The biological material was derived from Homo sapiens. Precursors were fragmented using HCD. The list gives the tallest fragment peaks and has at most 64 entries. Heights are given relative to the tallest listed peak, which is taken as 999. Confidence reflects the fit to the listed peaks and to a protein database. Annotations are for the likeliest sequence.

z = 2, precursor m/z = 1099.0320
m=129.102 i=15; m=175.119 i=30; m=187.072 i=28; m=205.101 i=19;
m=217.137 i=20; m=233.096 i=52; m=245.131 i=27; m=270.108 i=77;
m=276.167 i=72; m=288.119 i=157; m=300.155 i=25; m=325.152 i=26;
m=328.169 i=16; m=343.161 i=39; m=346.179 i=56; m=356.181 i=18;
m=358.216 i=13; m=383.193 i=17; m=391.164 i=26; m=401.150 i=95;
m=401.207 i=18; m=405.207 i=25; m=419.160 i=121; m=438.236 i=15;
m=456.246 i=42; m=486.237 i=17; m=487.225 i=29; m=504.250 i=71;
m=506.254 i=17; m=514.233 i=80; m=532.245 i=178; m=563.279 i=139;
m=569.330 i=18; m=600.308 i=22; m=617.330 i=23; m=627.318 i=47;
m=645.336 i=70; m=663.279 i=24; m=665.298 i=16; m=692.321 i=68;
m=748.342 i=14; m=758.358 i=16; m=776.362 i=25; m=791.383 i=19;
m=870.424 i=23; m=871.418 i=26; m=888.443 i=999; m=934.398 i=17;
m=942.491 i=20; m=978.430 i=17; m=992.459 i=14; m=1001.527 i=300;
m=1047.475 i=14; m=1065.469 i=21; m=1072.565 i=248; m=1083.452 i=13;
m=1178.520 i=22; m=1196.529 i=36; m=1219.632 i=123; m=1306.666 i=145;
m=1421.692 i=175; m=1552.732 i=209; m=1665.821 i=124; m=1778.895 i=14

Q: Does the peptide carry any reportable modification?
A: The answer is no.

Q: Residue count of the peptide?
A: It contains 20 residues.

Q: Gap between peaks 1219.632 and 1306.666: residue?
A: The interval measures 87.034 and matches serine (S), residue mass 87.032.

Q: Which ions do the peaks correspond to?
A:
ion	m/z
y1	175.119
y2	276.167
y3	405.207
y4	506.254
y5	563.279
y6	692.321
y7	791.383
y8	888.443
y9	1001.527
y10	1072.565
y11	1219.632
y12	1306.666
y13	1421.692
y14	1552.732
y15	1665.821
y16	1778.895
b2	187.072
b3	288.119
b4	419.160
b5	532.245
b7	776.362
b9	978.430
b11	1196.529
y8-NH3	871.418
b3-H2O	270.108
b4-H2O	401.150
b5-H2O	514.233
b6-H2O	627.318
b7-H2O	758.358
b11-H2O	1178.520
a4	391.164
a5	504.250
internal TM-CO	205.101
internal MI-CO	217.137
internal TM	233.096
internal MI	245.131
internal TMI-H2O	328.169
internal TMI	346.179
internal MII	358.216
internal PVEG	383.193

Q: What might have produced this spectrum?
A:
1. GETMIIMDSFALPVEGTETR 99%

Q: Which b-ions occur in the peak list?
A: b2, b3, b4, b5, b7, b9 and b11.

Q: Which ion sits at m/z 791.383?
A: m/z 791.383: y7, the last 7 residues (VEGTETR), charge 1+.

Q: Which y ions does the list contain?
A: y1, y2, y3, y4, y5, y6, y7, y8, y9, y10, y11, y12, y13, y14, y15 and y16.